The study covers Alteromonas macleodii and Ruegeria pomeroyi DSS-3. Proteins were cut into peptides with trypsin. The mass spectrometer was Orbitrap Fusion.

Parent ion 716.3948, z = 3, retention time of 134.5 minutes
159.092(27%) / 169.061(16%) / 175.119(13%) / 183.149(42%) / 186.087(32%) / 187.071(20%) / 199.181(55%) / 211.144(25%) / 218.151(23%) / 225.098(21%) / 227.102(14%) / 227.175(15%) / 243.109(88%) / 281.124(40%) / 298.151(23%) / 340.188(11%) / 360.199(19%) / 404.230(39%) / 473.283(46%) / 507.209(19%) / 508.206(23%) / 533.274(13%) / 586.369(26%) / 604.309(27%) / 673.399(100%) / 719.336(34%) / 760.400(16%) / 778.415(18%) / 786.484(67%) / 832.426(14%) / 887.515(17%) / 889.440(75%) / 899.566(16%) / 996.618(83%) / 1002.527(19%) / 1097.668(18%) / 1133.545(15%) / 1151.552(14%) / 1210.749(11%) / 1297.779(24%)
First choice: ANGMPELHSLTPILSILQGR (prob. 99%)
Formula: C94H159N27O28S
Theoretical neutral mass: 2146.1569 Da
Mass error: +2.7 ppm
Share of listed intensity explained: 65%
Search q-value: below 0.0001
Source protein: Phosphogluconate dehydratase (edd, Q5LP20)
Location: 481-500
Protein's organism: Ruegeria pomeroyi
Precursor neutral mass: 2146.163 Da
Order not shown by the fragments: A1-N2, P5-H8, Q18-G19
Peak labels: 175.119 y1+, 360.199 y3+, 473.283 y4+, 586.369 y5+, 673.399 y6+, 786.484 y7+, 899.566 y8+, 996.618 y9+, 1097.668 y10+, 1210.749 y11+, 1297.779 y12+, 887.515 y16++, 186.087 b2+, 243.109 b3+, 1151.552 b11+, 169.061 b2-NH3+, 225.098 b3-H2O+, 1133.545 b11-H2O+, 183.149 internal PI-CO, 199.181 internal IL-CO, 211.144 internal PI, 227.102 internal PE, 227.175 internal IL, 340.188 internal PEL